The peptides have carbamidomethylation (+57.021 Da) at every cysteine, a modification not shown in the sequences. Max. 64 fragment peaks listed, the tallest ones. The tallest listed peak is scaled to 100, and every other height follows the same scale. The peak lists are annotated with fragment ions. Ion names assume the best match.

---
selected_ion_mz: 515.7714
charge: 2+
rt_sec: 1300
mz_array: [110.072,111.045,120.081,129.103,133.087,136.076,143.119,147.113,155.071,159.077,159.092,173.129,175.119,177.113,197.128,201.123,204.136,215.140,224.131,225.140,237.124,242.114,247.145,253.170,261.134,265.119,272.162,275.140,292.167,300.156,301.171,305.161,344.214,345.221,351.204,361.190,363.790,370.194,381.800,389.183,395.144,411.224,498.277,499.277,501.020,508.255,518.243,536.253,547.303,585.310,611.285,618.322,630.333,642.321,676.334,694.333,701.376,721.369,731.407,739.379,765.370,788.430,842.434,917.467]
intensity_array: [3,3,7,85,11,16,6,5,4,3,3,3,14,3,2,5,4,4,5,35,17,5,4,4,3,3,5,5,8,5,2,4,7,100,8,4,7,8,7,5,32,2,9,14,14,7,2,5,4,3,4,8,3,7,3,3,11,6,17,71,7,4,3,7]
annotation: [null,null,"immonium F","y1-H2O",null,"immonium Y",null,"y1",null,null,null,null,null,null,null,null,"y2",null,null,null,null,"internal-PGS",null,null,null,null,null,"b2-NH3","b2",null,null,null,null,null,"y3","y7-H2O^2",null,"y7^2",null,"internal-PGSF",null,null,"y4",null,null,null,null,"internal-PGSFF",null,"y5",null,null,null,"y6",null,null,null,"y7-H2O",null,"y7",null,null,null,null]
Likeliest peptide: YKPGSFFGK (0.99)
Mods: none | Molecular formula: C51H71N11O12 | Monoisotopic mass: 1029.5284 Da | Error: -0.1 ppm | Explained intensity: 39% | Cleavages seen: 7 of 8 | Stretches of unproven order: Y1-K2

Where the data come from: Material from Arabidopsis thaliana was analysed. The study profiles proteins interacting with the receptor kinase FERONIA in Arabidopsis using pupylation-based proximity tagging (PUP-IT) with FLAG-PupE enrichment. Protoplasts transiently expressing FER-PafA (or PafA alone) and seedlings or flowers of an estradiol-inducible PUP-IT FER transgenic line (estradiol versus DMSO) were analysed in triplicate. The sample: strain: Col-0; extract: anti-FLAG immunoprecipitation of pupylated proteins. The digestion used trypsin. Note that the data were acquired on Orbitrap Fusion Lumos with HCD fragmentation.